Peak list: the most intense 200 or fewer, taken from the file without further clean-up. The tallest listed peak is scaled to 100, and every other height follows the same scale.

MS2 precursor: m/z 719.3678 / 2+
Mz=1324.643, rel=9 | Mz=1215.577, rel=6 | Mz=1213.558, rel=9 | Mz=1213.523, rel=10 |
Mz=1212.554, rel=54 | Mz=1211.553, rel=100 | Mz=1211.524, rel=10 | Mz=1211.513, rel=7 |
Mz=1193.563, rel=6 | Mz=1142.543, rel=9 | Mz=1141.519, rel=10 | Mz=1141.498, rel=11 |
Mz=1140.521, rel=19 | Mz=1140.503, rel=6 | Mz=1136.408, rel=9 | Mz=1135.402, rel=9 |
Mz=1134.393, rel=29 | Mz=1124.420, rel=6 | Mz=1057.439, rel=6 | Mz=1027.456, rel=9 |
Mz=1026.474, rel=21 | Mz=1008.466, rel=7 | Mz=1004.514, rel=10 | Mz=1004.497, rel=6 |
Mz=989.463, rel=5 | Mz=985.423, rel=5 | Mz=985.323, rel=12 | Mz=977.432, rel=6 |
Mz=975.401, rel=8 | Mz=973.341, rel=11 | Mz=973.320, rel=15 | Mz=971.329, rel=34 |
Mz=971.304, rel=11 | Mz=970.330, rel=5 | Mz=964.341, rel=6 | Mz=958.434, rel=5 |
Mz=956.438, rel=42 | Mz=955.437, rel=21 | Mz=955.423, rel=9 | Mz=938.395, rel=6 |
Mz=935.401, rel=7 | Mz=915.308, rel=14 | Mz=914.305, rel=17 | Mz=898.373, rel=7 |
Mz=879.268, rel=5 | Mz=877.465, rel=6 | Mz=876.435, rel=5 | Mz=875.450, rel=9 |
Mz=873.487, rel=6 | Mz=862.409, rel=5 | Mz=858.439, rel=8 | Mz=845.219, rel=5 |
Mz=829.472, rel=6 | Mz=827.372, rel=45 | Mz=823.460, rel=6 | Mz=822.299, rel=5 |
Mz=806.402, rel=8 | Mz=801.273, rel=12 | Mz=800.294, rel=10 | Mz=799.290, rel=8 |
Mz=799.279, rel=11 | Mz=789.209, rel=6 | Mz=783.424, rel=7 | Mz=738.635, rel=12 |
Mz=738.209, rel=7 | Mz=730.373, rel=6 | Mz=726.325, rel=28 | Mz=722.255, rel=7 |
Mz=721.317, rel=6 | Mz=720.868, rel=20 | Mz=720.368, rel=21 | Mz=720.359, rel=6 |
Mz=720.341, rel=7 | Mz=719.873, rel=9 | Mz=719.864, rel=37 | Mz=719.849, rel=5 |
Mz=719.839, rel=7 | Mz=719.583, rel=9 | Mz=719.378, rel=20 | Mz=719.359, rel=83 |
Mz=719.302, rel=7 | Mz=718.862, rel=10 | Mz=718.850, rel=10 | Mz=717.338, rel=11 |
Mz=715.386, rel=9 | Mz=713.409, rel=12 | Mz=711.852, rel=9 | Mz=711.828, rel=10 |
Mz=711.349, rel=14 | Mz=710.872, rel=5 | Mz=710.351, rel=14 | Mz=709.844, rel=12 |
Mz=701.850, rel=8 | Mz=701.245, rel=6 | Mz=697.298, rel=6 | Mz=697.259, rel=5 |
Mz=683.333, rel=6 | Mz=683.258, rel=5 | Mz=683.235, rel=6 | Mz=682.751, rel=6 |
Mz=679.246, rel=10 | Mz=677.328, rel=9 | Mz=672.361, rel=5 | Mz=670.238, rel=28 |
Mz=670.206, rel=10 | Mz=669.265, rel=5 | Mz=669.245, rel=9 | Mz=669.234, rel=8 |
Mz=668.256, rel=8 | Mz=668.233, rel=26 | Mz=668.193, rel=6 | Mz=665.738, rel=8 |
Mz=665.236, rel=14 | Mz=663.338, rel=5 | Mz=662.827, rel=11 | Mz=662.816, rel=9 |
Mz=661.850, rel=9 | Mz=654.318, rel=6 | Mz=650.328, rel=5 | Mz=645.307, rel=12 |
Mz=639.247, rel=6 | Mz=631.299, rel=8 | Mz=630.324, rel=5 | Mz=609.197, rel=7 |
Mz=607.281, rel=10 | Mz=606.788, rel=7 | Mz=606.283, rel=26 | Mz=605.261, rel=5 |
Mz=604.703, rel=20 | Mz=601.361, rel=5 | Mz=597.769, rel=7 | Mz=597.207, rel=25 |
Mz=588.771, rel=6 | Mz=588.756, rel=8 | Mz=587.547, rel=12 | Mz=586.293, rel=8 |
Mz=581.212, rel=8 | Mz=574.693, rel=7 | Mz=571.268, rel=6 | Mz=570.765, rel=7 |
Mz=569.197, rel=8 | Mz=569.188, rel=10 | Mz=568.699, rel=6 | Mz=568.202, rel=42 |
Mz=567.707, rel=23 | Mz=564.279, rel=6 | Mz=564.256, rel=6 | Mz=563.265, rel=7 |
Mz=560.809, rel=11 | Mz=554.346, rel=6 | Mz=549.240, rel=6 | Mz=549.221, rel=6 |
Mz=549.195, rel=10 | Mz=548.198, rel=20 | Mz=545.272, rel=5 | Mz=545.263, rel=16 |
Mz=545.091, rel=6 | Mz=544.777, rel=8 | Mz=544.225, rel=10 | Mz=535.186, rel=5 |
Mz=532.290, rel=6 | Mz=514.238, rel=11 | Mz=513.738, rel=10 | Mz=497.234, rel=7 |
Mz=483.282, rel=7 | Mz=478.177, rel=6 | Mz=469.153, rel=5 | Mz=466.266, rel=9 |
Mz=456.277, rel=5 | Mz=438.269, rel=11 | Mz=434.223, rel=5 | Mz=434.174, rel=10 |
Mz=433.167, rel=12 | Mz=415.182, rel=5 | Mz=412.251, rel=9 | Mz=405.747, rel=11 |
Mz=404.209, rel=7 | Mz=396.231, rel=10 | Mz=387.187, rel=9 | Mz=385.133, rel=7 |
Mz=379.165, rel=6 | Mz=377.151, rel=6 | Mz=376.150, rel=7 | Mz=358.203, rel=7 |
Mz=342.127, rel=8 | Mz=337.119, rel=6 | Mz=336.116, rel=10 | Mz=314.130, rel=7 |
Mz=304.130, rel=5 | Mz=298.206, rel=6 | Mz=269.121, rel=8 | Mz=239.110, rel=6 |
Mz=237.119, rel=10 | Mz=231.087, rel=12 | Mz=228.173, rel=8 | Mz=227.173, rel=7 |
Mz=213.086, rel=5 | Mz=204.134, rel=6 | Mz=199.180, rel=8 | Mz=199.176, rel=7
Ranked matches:
* IIANAQTYETEGK (confidence 0.99)
Calculated monoisotopic mass: 1436.7147 Da | Bonds covered: 10 of 12 | From protein: aminomethyltransferase (NEF87_002430, A0ABY6HRW2) | Residues: 113-125 | Observed mass: 1436.721 Da | Stretches of unproven order: T10-E11, G12-K13
Peak labels:
204.134,y2 +GK
434.223,y4 +TE
563.265,y5 +E
726.325,y6 +Y
827.372,y7 +T
955.437,y8 +Q
1026.474,y9 +A
513.738,y9^2
1140.521,y10 +N
570.765,y10^2
1211.553,y11 +A
606.283,y11^2
1324.643,y12 +I
662.827,y12^2
227.173,b2 +II
298.206,b3 +A
412.251,b4 +N
875.450,b8
1004.514,b9 +E
545.263,y5-H2O
938.395,y8-NH3
1008.466,y9-H2O
1193.563,y11-H2O
597.769,y11-NH3^2
654.318,y12-NH3^2
466.266,b5-NH3
858.439,b8-NH3
199.180,a2
710.351,prec-H2O^2
719.359,prec^2
514.238,y9^2 isotope
571.268,y10^2 isotope
606.788,y11^2 isotope
1141.519,y10 isotope
1212.554,y11 isotope
1213.558,y11 2nd isotope

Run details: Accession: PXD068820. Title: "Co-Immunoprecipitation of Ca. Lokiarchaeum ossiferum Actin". The sample was taken from Candidatus Lokiarchaeum ossiferum. Experimental condition: material: formaldehyde-crosslinked cell lysate; treatment: IgG beads (control); extract: immunoprecipitation, on-bead digest. Proteolytic enzyme: trypsin. Mass spectrometer used: timsTOF HT.